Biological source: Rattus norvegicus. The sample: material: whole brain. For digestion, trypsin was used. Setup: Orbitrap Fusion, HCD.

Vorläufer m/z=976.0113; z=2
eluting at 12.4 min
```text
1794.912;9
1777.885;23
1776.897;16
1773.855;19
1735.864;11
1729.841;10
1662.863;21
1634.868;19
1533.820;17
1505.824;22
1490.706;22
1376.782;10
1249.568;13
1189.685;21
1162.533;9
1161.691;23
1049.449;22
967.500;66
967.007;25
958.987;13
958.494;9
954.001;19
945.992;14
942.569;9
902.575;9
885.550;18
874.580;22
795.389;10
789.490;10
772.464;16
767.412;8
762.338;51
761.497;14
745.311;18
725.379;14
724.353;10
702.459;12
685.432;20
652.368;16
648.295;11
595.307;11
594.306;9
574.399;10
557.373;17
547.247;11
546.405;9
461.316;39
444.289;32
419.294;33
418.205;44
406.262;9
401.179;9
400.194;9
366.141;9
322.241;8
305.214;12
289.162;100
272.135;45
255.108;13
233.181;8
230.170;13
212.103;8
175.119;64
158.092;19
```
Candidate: (+304.21)-RLQSIGTENTEENR
Confidence: confident, 99%
Elemental formula: C73[13C]7H136N24[15N]2O30
Calculated mass: 1950.0091 Da
Stretches of unproven order: G6-E8
Annotated peaks: 175.119 y1 +R, 289.162 y2 +N, 418.205 y3 +E, 547.247 y4 +E, 648.295 y5 +T, 762.338 y6 +N, 1049.449 y9 +GTE, 1162.533 y10 +I, 1249.568 y11 +S, 1490.706 y13 +LQ, 461.316 b1 +(+304.21)-R, 574.399 b2 +L, 702.459 b3 +Q, 789.490 b4 +S, 902.575 b5 +I, 1189.685 b8 +GTE, 652.368 b9^2 +N, 1533.820 b11 +TE, 767.412 b11^2, 1662.863 b12 +E, 1776.897 b13 +N, 158.092 y1-NH3, 272.135 y2-NH3, 400.194 y3-H2O, 401.179 y3-NH3, 745.311 y6-NH3, 557.373 b2-NH3, 685.432 b3-NH3, 772.464 b4-NH3, 885.550 b5-NH3, 942.569 b6-NH3, 546.405 a2, 761.497 a4, 874.580 a5, 1161.691 a8, 1505.824 a11, 1634.868 a12, 967.007 precursor-H2O^2, 967.500 precursor-NH3^2, 305.214 intact tag